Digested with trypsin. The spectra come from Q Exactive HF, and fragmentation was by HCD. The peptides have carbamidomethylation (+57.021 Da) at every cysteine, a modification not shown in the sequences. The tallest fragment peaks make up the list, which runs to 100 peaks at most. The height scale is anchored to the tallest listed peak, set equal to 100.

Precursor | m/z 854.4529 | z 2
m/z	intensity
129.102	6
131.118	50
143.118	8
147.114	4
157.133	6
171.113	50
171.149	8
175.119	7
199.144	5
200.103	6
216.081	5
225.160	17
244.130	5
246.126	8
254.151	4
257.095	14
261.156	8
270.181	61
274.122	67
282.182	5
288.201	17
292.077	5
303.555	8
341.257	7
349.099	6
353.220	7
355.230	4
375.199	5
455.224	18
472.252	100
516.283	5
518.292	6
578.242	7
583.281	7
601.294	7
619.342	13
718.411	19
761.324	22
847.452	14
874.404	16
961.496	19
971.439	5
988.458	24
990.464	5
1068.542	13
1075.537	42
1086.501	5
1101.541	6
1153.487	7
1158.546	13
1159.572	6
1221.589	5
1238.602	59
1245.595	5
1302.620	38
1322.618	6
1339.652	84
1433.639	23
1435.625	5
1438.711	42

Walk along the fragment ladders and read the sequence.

In neutral form, the 2+ precursor at m/z 854.4529 has a mass of 1706.891 Da.

We read the y series from the C-terminus, starting from water plus a proton (19.018):
y1 175.119: +156.101 = R
y2 288.201: +113.082 = L/I
y4 518.292: +230.091 = possibly E + T, or M + V (order not shown)
y5 619.342: +101.050 = T
y6 718.411: +99.069 = V
y7 847.452: +129.041 = E
y8 961.496: +114.044 = N
y9 1075.537: +114.041 = N
y10 1238.602: +163.065 = Y
y11 1339.652: +101.050 = T
y12 1438.711: +99.059 = V
Step from the last y ion to MH+: 269.19 = possibly L/I + R (order not shown)

b series | from N-terminus | start H+ (1.007):
b2 171.113: +170.106 = possibly A + V, or G + L/I (order not shown)
b3 270.181: +99.068 = V

Together the steps give [gap 170.106]VVTYNNEVT[gap 230.091]LR, with each open stretch written as its mass. Each L may be isoleucine.

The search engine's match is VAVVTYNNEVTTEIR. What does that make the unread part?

170.106 = VA (calculated 170.106)
230.091 = TE (calculated 230.090)
Peptide mass: 1706.884 Da (calculated).

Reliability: 99%
Assignments: y(11) at 1339.652 | b(3) at 270.181 | y(10) at 1238.602 | b(2) at 171.113 | y(12) at 1438.711 | y(9) at 1075.537 | y(6) at 718.411 | y(8) at 961.496 | y(2) at 288.201 | y(7) at 847.452 | y(5) at 619.342 | a(2) at 143.118 | VV-CO internal at 171.149 | y(1) at 175.119 | y(4) at 518.292 | y(11)-NH3 at 1322.618 | VV internal at 199.144
Probable co-eluting peptide: LCMGSGLNLCEPNNK, charge 2, m/z 853.89; its peaks: y(1) at 147.114 | y(2) at 261.156 | b(2) at 274.122 | y(3) at 375.199 | y(4) at 472.252 | y(5) at 601.294 | y(6) at 761.324 | y(7) at 874.404 | y(8) at 988.458 | y(9) at 1101.541 | y(11) at 1245.595